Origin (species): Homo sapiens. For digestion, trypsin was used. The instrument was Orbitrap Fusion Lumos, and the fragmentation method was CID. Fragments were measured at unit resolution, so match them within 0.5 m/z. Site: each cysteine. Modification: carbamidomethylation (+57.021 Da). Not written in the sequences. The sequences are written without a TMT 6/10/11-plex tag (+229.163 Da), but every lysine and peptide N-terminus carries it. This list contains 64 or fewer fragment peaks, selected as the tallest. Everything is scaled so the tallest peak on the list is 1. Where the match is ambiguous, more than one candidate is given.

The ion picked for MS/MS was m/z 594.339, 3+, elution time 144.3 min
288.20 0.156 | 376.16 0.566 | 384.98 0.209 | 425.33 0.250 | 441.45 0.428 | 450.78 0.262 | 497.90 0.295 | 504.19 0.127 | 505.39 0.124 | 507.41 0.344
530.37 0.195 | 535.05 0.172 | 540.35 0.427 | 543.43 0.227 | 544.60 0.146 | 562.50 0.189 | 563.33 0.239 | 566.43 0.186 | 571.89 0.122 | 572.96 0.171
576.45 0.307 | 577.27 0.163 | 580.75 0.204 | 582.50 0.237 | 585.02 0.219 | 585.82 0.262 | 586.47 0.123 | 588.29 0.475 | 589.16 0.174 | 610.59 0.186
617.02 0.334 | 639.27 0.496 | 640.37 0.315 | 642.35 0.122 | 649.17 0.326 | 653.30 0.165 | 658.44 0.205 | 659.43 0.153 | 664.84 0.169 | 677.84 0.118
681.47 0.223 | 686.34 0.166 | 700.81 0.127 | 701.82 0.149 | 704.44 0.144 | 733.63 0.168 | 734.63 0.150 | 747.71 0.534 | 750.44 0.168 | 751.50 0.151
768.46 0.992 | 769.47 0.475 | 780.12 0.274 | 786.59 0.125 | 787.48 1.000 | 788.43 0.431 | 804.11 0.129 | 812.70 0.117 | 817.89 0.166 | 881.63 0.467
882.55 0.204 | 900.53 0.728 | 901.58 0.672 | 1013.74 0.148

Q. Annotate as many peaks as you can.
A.
mz,ion
288.20,y2 +IR
425.33,y3 +H
540.35,y4 +D
639.27,y5 +V
768.46,y6 +E
384.98,y6^2
881.63,y7 +L
441.45,y7^2
497.90,y8^2 +L
562.50,y9^2 +E
543.43,b3 +SLL
658.44,b4 +D
787.48,b5 +E
900.53,b6 +L
450.78,b6^2
1013.74,b7 +L
507.41,b7^2
571.89,b8^2 +E
747.71,b11^2 +VDH
804.11,b12^2 +I
588.29,p-H2O^3
769.47,y6 13C
788.43,b5 13C
882.55,y7 13C

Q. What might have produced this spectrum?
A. SLLDELLEVDHIR
How sure: 99%

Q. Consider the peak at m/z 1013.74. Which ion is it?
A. m/z: 1013.74 | Ion: b7 | Description: the first 7 residues (SLLDELL), charge 1+